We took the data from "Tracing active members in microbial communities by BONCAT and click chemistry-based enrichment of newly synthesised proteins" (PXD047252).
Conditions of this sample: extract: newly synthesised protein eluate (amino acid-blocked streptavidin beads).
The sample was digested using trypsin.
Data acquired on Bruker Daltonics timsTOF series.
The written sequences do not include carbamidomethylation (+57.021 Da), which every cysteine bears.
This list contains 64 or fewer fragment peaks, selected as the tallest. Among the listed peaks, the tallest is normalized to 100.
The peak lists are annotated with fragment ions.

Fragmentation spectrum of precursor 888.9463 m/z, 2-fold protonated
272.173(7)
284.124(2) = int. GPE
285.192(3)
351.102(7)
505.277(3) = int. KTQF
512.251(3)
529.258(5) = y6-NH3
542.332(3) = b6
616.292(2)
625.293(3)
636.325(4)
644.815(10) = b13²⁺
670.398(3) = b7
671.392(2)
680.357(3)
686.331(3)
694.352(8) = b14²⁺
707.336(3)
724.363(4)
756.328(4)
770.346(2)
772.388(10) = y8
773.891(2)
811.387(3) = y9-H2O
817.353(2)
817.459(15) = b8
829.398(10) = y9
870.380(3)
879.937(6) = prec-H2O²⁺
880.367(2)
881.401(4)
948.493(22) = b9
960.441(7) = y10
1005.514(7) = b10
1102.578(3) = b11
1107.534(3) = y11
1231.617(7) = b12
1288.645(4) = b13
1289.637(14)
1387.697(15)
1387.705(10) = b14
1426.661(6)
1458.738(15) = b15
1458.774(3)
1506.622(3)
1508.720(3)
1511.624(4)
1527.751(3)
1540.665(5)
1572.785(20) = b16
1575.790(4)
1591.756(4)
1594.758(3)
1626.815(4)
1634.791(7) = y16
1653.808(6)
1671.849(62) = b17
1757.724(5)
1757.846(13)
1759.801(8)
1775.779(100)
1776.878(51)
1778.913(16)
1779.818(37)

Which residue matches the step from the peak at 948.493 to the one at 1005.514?
gap=57.021; residue=glycine (G); residue mass=57.021

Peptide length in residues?
Residues: 18.

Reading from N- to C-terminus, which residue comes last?
Serine, i.e. S.

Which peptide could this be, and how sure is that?
1. AAGLKTQFMGPEGVANVS, 0.99

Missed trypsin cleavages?
The sequence shows 1: after K5.

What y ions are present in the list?
y8, y9, y10, y11 and y16.

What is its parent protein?
Leu/Ile/Val-binding protein (livJ, P0AD98, Escherichia coli), residues 238 to 255 (shared; other genes: 1).

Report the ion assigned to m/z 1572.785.
m/z 1572.785 corresponds to b16, i.e. the first 16 residues (AAGLKTQFMGPEGVAN), charge 1+.